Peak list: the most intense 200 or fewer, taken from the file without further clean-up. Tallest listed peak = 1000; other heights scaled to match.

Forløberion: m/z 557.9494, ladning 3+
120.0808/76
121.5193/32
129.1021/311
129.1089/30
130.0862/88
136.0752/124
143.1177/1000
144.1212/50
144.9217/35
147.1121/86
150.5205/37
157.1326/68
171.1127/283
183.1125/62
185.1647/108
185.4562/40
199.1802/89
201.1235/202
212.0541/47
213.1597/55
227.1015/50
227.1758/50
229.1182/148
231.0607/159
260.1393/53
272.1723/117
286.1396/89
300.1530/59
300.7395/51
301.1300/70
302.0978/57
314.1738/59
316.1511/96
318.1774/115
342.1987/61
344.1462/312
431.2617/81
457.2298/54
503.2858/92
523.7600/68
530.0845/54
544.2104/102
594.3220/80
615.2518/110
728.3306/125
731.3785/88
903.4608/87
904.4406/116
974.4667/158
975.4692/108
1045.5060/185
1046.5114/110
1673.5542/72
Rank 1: AVDDLLAAGDHYIGNK [0.99]
Modifications: none; Cleavages seen: 9 of 15; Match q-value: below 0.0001; Precursor neutral mass: 1670.826 Da; Order taken from the database: A1-V2, D4-L6, A8-D10, G14-N15
Fragment ions: y1-H2O 129.1021, y1-NH3 130.0862, immonium Y 136.0752, a2 143.1177, a2 isotope 144.1212, y1 147.1121, b2 171.1127, internal LL-CO 199.1802, internal DL-CO 201.1235, internal LL 227.1758, internal DL 229.1182, internal DD 231.0607, b3 286.1396, internal HY 301.1300, y3 318.1774, internal DDL 344.1462, y4 431.2617, internal DDLL 457.2298, y5 594.3220, y6 731.3785, y9 974.4667, y9 isotope 975.4692, y10 1045.5060, y10 isotope 1046.5114

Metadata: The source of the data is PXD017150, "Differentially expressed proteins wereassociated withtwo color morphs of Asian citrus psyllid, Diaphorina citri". Organism(s): Diaphorina citri. The study compares protein profiles of blue and non-blue (gray and yellow) color morphs of the Asian citrus psyllid, which differ in flight capacity and in how efficiently they transmit the Huanglongbing-associated bacterium. It also asks how infection with that bacterium changes the abundance of immunity-related proteins in each morph. Proteins were subjected to digestion with trypsin. Instrument for these spectra: Q Exactive.